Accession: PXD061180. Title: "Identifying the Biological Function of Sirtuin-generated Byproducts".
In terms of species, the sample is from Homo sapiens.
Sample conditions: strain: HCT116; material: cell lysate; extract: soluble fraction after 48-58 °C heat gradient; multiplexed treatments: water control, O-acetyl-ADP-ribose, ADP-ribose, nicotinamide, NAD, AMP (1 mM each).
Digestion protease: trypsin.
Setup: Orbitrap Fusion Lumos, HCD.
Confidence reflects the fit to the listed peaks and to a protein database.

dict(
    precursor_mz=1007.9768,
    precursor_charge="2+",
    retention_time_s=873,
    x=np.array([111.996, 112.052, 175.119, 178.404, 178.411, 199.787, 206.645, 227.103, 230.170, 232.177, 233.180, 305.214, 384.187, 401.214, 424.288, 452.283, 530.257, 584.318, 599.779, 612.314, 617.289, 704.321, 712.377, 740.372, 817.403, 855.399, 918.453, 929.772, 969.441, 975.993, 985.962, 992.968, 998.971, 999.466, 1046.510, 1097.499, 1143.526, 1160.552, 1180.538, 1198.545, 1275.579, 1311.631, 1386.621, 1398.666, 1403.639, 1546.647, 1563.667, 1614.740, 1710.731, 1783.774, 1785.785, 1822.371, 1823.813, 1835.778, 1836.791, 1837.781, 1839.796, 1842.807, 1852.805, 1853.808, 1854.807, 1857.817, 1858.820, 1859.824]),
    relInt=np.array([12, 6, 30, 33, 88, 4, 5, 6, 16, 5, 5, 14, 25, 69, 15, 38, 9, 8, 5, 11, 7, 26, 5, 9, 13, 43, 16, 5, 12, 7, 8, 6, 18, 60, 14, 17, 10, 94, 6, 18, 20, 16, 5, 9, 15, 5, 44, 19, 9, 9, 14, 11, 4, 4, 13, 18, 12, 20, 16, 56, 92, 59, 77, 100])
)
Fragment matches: y10 = 1160.552; y3 = 401.214; precursor-17^2+ = 999.466; y13 = 1563.667; b4 = 855.399; b1 = 452.283; y1 = 175.119; y6 = 704.321; y3-17 = 384.187; y11 = 1275.579; b11 = 1614.740; b7 = 1198.545; precursor-18^2+ = 998.971; b6 = 1097.499; b8 = 1311.631; y8 = 918.453; y12 = 1403.639; a1 = 424.288; cleaved tag = 305.214; y9 = 1046.510; y7 = 817.403; b5 = 969.441; b2 = 612.314; y10-17 = 1143.526; y4 = 530.257; b3 = 740.372; b9 = 1398.666; a2 = 584.318; y5 = 617.289; b7-18 = 1180.538; internal EP = 227.103; y13-17 = 1546.647; a3 = 712.377; y12-17 = 1386.621; b13-17 = 1823.813
Peptide: [TMTpro]-FC[Carbamidomethyl]QDNQTISSEPER
How sure: near certain
Mods: a TMTpro tag on the N-terminus and carbamidomethylation on C2
Monoisotopic mass: 2013.9387 Da
Mass error: +0.2 ppm
Explained intensity: 51%
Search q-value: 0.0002
Taxon: Homo sapiens
Neutral mass: 2013.939 Da
Order not fixed by the main ion series: P12-E13